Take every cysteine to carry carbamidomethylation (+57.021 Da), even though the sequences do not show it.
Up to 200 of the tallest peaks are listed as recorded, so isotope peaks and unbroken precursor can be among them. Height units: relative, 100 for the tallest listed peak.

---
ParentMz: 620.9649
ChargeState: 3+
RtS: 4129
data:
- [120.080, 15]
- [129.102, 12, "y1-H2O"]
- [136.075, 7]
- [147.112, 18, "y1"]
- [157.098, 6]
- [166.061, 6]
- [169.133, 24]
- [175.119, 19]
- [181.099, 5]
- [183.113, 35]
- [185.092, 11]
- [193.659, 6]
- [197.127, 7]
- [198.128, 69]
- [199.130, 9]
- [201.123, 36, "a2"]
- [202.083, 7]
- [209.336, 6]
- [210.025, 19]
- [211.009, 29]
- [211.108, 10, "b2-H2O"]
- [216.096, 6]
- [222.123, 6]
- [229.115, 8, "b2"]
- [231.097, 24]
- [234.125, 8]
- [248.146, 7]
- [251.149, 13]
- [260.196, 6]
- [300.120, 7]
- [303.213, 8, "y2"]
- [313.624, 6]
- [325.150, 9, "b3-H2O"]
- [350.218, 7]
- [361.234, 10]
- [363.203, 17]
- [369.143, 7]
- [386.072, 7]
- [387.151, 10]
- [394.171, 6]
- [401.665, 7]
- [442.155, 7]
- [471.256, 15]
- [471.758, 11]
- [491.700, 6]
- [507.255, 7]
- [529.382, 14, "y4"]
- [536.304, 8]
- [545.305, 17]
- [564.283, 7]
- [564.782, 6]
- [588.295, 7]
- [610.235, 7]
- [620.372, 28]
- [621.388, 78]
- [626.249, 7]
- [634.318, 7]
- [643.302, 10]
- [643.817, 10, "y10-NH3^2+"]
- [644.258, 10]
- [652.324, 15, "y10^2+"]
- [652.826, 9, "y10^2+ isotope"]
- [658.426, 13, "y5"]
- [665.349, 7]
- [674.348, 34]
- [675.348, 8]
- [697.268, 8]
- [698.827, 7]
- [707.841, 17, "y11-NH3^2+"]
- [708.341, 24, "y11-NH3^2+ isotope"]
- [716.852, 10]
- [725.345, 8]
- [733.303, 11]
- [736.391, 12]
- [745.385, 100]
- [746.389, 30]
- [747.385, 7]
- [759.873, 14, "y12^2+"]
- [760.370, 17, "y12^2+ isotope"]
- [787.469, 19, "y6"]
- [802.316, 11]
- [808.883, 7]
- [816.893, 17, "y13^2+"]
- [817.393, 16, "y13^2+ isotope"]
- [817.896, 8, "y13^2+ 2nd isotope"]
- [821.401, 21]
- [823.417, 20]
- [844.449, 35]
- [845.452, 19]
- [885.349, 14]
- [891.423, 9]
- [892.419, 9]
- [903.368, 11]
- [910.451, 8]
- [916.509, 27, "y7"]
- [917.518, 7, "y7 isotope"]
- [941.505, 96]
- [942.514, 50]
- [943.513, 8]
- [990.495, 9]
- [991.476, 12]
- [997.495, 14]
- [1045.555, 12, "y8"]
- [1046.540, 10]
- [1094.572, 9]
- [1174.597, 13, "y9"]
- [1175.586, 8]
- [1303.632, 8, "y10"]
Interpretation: EVNSQEEEEEELLRK
Match confidence: 99%
Also possible: none found
Modifications: none | Monoisotopic mass: 1859.8749 Da | Precursor mass error: -1.1 ppm | Intensity explained: 22% | Bond coverage: 11 of 14 | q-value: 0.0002 | Source protein: BRCA1-A complex subunit RAP80 (UIMC1, Q96RL1) | Location: 98-112 | Measured neutral mass: 1859.873 Da

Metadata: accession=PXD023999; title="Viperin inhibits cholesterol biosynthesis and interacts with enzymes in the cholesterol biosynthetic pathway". The sample material stems from Homo sapiens. Conditions of this sample: strain: HEK293T; material: cells; genotype: 3x-FLAG empty vector; treatment: anti-FLAG pull-down; extract: anti-FLAG immunoprecipitation. Proteins were digested with trypsin. The peptide ions were fragmented by HCD; the mass spectrometer was Orbitrap Fusion.